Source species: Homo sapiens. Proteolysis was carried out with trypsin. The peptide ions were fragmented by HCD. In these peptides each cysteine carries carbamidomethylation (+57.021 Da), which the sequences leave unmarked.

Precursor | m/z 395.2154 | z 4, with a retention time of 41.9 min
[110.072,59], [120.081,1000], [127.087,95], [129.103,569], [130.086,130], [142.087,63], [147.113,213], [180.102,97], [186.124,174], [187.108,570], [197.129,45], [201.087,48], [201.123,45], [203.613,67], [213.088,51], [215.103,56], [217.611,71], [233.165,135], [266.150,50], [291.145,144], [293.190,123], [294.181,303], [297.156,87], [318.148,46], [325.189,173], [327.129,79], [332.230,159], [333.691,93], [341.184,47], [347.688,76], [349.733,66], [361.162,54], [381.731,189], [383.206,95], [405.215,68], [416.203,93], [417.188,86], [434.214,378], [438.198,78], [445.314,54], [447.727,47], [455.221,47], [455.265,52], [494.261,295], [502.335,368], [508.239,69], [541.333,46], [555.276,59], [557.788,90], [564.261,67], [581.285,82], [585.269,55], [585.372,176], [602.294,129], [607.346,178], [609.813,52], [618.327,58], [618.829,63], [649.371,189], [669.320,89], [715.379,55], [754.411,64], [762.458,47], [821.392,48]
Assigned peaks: [(147.11, "y1 +K"), (332.23, "y3 +GK"), (445.31, "y4 +L"), (502.34, "y5 +G"), (649.37, "y6 +M(ox)"), (325.19, "y6++"), (762.46, "y7 +L"), (381.73, "y7++"), (455.27, "y8++ +F"), (618.33, "y11++ +PDN"), (215.10, "b2 +DV"), (555.28, "b5 +KPD"), (669.32, "b6 +N"), (129.10, "y1-H2O"), (130.09, "y1-NH3"), (585.37, "y6-CH4SO"), (293.19, "y6-CH4SO++"), (349.73, "y7-CH4SO++"), (609.81, "y11-NH3++"), (187.11, "a2"), (186.12, "internal GK"), (213.09, "internal PD"), (318.15, "internal LM(ox)G"), (327.13, "internal PDN"), (341.18, "internal KPD"), (120.08, "imm(F)"), (618.83, "y11++ 13C")]
Likeliest peptide: DVKPDNFLM(ox)GLGKK (0.99)
Modified residues: oxidation on M9
Precursor error: +2.6 ppm
Cleavages seen: 10 of 13
Observed mass: 1576.832 Da